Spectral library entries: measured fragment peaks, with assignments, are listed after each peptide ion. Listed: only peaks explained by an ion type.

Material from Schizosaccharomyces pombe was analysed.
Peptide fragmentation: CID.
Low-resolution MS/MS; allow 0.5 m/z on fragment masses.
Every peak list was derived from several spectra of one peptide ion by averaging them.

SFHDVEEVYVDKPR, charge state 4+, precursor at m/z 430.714
(207.20, 4) a_2
(272.10, 5) y_2
(358.30, 18) b_6++
(389.40, 36) y_6++
(400.20, 12) y_3
(412.10, 28) y_10+++
(438.90, 20) y_7++
(487.20, 21) b_4
(488.30, 5) b_4 isotope
(496.10, 21) y_12+++
(503.50, 100) y_8++
(515.40, 8) y_4
(568.10, 47) y_9++
(586.30, 10) b_5
(614.30, 9) y_5
(617.50, 7) y_10++
(715.40, 4) b_6
Match confidence: 0.99

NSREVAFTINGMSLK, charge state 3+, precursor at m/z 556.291
(347.40, 8) y_3
(381.80, 6) y_7++
(402.80, 5) b_7++
(432.50, 11) y_8++
(444.40, 32) b_8-H2O++
(453.50, 24) b_8++
(478.30, 12) y_4
(497.00, 12) y_9-H2O++
(500.90, 57) b_9-H2O++
(506.00, 21) y_9++
(509.90, 15) b_9++
(567.00, 5) b_10++
(586.40, 19) b_5
(587.40, 5) b_5 isotope
(595.50, 12) b_11++
(632.40, 7) y_6-NH3
(649.40, 100) y_6
(650.40, 26) y_6 isotope
(657.40, 28) b_6
(658.40, 9) b_6 isotope
(752.10, 9) b_14-H2O++
(761.20, 8) b_14++
(762.50, 36) y_7
(763.50, 11) y_7 isotope
(804.50, 20) b_7
(805.50, 6) b_7 isotope
(863.50, 17) y_8
(864.60, 6) y_8 isotope
(887.50, 6) b_8-H2O
(905.50, 13) b_8
(906.60, 6) b_8 isotope
Match confidence: 0.99

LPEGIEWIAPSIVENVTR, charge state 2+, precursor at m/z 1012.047
(397.10, 4) b_4
(482.20, 3) a_5
(489.30, 8) y_4
(510.20, 4) b_5
(618.20, 2) y_5
(639.30, 7) b_6
(797.50, 4) a_7
(807.50, 7) b_7-H2O
(825.40, 16) b_7
(826.40, 4) b_7 isotope
(910.60, 7) a_8
(917.40, 4) y_8
(920.40, 7) b_8-H2O
(938.30, 36) b_8
(1085.50, 100) y_10
(1086.70, 34) y_10 isotope
(1198.60, 28) y_11
(1199.70, 12) y_11 isotope
(1306.80, 3) b_12
(1384.70, 25) y_12
(1385.70, 14) y_12 isotope
(1405.80, 3) b_13
(1513.80, 15) y_13
(1514.80, 11) y_13 isotope
Match confidence: 0.90
Also possible: LPEGIEWIPASIVENVTR 0.10